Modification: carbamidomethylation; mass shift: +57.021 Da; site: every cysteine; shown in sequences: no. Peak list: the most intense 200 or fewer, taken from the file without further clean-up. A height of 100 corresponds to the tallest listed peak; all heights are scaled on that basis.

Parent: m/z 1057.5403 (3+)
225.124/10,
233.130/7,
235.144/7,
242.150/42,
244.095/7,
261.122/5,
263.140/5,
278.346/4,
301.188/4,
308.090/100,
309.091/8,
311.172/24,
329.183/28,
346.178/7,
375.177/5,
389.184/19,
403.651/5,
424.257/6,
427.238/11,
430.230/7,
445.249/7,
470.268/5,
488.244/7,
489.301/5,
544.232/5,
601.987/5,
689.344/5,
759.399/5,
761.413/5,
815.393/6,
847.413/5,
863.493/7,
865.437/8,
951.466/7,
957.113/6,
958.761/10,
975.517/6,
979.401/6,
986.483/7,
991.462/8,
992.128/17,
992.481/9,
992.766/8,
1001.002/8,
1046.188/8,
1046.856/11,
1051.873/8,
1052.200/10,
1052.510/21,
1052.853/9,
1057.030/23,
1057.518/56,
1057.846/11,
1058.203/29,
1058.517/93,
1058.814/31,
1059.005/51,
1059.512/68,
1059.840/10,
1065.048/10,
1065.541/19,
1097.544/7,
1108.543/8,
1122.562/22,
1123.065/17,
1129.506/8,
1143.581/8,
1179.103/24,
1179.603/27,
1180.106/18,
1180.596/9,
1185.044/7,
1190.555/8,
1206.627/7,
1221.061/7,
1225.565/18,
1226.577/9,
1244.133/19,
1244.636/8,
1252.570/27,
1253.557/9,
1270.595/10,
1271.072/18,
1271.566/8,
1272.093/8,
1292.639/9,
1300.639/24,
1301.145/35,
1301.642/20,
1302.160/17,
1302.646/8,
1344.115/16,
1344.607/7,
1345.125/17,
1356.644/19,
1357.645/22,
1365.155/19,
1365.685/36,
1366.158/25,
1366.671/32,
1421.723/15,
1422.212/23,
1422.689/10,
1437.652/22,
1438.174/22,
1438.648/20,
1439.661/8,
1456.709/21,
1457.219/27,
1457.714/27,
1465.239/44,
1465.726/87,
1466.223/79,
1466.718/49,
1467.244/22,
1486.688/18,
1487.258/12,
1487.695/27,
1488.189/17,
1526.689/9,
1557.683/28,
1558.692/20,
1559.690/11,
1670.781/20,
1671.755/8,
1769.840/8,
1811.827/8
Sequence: IQSIENELDQVQEQLSQANNKLEEKDK (confidence 90%)
Mods: none; Formula: C132H220N38O52; Monoisotopic mass: 3169.5739 Da; Protein match: Putative tropomyosin (A0A4D5RAX6); Precursor neutral mass: 3169.599 Da
Fragment matches: 761.413 [y6]; 445.249 [y7 2+]; 951.466 [y16 2+]; 1001.002 [y17 2+]; 1065.048 [y18 2+]; 1122.562 [y19 2+]; 1179.103 [y20 2+]; 1300.639 [y22 2+]; 1365.155 [y23 2+]; 1421.723 [y24 2+]; 1465.239 [y25 2+]; 242.150 [b2]; 329.183 [b3]; 1356.644 [y23-NH3 2+]; 1456.709 [y25-NH3 2+]; 225.124 [b2-NH3]; 311.172 [b3-H2O]; 424.257 [b4-H2O]; 301.188 [a3]; 1051.873 [p-NH3 3+]; 1052.200 [p-NH3 3+ 13C]; 1065.541 [y18 2+ 13C]; 1123.065 [y19 2+ 13C]; 1179.603 [y20 2+ 13C]; 1180.106 [y20 2+ 13C2]; 1301.145 [y22 2+ 13C]; 1301.642 [y22 2+ 13C2]; 1422.212 [y24 2+ 13C]; 1457.219 [y25-NH3 2+ 13C]; 1457.714 [y25-NH3 2+ 13C2]

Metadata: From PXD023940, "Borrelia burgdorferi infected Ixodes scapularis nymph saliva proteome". The study identifies saliva proteins secreted by Ixodes scapularis nymph ticks, uninfected or infected with Borrelia burgdorferi, to find candidates linked to Lyme disease transmission. Saliva was collected non-invasively from unfed nymphs, from nymphs fed on rabbits every 12 h through 72 h, and from replete-fed nymphs. Each time point was analysed by LC-MS/MS in triplicate. Conditions of this sample: organism: Ixodes scapularis; material: saliva. The protease here was trypsin. The instrument used was Q Exactive.